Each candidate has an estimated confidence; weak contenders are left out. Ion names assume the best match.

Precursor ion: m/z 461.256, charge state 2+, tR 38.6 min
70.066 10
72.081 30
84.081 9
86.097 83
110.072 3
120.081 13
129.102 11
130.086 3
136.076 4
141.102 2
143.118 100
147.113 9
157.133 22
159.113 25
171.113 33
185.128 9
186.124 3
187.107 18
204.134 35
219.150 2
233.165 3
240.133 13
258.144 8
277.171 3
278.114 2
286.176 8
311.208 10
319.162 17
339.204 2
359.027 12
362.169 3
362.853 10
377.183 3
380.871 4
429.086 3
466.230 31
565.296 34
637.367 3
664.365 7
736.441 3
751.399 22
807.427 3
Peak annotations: a2 = 143.118, L/I immonium = 86.097, y2 = 204.134, y5 = 565.296, b2 = 171.113, y4 = 466.230, V immonium = 72.081, y7 = 751.399, y2-NH3 = 187.107, y3 = 319.162, F immonium = 120.081, b3-H2O = 240.133, y1-H2O = 129.102, y1 = 147.113, K-NH3 immonium = 84.081, b3 = 258.144, int SVV = 286.176, y6 = 664.365, int VFD = 362.169, y2-H2O = 186.124, y1-NH3 = 130.086, b4-H2O = 339.204
Ranked matches:
* GLSVVFDGK: 0.99
Mods: none
Molecular formula: C42H68N10O13
Matched intensity: 78%
Bond coverage: 7 of 8
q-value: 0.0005
Stretches of unproven order: G1-L2

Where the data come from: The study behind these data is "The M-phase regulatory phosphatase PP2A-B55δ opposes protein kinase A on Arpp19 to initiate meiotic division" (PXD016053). Organism: Xenopus laevis. Digestion of the proteins employed trypsin. For these measurements the instrument was Q Exactive Plus.